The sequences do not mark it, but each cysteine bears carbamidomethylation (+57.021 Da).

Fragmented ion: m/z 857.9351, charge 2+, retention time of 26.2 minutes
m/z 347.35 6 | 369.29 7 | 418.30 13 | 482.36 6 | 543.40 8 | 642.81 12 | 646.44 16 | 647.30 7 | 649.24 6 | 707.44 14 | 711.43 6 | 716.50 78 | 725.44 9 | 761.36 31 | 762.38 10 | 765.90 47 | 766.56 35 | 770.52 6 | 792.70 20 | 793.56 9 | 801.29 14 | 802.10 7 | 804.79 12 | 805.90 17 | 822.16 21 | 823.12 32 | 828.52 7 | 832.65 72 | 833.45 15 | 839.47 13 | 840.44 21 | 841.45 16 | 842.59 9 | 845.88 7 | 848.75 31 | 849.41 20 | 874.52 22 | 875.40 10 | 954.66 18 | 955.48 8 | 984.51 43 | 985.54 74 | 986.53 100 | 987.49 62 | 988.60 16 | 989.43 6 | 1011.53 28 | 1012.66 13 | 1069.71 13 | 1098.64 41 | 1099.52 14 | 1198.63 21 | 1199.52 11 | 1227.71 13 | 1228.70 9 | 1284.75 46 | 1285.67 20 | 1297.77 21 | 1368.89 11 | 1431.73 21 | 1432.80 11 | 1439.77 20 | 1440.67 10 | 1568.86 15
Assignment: IAVFGESHIDEVAAEK 0.99
Mods: none; Chemical formula: C76H119N19O26; Theoretical neutral mass: 1713.8574 Da; Backbone bonds with an ion: 14 of 15; Measured neutral mass: 1713.856 Da; Order taken from the database: I1-A2
Ions assigned: 347.35 y3 +AEK, 418.30 y4 +A, 646.44 y6 +EV, 761.36 y7 +D, 874.52 y8 +I, 1011.53 y9 +H, 1098.64 y10 +S, 1227.71 y11 +E, 1284.75 y12 +G, 642.81 y12^2+, 1431.73 y13 +F, 716.50 y13^2+, 765.90 y14^2+ +V, 954.66 b9, 1069.71 b10 +D, 1198.63 b11 +E, 1297.77 b12 +V, 1368.89 b13 +A, 1439.77 b14 +A, 1568.86 b15 +E, 707.44 y13-H2O^2+, 711.43 b14-H2O^2+, 848.75 p-H2O^2+, 647.30 y6 iso1, 762.38 y7 iso1, 875.40 y8 iso1, 955.48 b9 iso1, 1012.66 y9 iso1, 1099.52 y10 iso1, 1199.52 b11 iso1, 1228.70 y11 iso1, 1285.67 y12 iso1, 1432.80 y13 iso1, 1440.67 b14 iso1

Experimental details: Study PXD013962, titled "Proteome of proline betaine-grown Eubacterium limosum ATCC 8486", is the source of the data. The sample comes from Eubacterium limosum. The sample: strain: ATCC 8486; material: cells; medium: defined medium with 50 mM proline betaine; treatment: growth substrate proline betaine. Digest: trypsin. Data acquired on Orbitrap Fusion. Fragment tolerance: 0.5 m/z.